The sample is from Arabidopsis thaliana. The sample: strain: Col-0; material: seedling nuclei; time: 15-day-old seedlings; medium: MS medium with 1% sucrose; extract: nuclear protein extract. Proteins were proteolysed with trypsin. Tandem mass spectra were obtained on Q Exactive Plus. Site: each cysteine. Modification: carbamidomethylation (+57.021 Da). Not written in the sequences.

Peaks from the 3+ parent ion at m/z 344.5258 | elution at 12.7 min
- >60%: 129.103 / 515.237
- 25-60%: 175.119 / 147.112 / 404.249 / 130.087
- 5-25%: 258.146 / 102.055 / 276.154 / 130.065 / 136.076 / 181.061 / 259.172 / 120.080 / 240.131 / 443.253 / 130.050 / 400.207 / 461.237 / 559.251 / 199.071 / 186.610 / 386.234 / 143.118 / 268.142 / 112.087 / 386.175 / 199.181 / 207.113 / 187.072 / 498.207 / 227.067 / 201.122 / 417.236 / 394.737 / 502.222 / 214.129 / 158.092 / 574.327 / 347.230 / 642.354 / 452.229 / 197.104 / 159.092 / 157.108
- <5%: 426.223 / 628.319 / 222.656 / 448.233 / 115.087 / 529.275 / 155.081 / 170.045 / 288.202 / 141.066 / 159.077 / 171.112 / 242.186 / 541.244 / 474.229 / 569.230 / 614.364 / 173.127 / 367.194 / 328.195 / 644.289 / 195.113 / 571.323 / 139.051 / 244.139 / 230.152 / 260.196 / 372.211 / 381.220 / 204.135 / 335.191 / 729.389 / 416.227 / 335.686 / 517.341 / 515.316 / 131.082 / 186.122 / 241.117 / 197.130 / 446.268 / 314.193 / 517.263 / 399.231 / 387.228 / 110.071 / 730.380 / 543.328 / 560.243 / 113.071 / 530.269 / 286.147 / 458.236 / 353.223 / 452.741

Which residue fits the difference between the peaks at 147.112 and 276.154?
The residue mass of glutamate (E) is 129.043, which matches the gap of 129.042.

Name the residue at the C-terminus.
K, that is, lysine.

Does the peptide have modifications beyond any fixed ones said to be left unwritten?
No, there is none to report.

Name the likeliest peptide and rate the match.
RGWDIKEK (confidence 99%)

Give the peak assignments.
- imm(E), 102.055
- imm(R-NH3), 112.087
- y1-H2O, 129.103
- y1-NH3, 130.087
- y1, 147.112
- imm(W), 159.092
- b2-NH3, 197.104
- b2, 214.129
- y2-H2O, 258.146
- y4 2+, 259.172
- y2, 276.154
- a3, 372.211
- y3-H2O, 386.234
- b3, 400.207
- y3, 404.249
- b4-NH3, 498.207
- b4, 515.237
- b5, 628.319

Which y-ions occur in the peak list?
y1, y2, y3 and y4.

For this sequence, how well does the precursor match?
Expected m/z 344.5259; deviation -0.4 ppm.

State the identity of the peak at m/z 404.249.
m/z 404.249, ion y3, the last 3 residues (KEK), charge 1+.

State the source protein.
23.6 kDa heat shock protein, mitochondrial (HSP23.6, Q96331), residues 107 to 114.